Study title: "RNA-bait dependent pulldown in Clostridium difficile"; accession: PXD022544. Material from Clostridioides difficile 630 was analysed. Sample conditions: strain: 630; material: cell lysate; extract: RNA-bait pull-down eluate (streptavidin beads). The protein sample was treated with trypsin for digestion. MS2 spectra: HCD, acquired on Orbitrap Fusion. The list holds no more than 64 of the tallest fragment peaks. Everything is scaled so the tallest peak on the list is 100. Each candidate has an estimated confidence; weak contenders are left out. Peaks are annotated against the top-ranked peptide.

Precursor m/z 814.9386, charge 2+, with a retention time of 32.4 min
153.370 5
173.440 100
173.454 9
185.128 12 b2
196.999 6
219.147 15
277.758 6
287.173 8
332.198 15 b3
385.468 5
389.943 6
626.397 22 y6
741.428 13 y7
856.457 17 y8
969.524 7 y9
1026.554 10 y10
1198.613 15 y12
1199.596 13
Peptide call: IAFVGDGIN[Deamidated]DAPVLAR
Conf.: firm, 99%
Molecular formula: C73H117N19O23
Precursor mass error: +3.5 ppm
Intensity explained: 39%
Bonds covered: 8 of 15
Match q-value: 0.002
Residues whose order the peaks leave open: I1-A2, G5-D6, A11-R16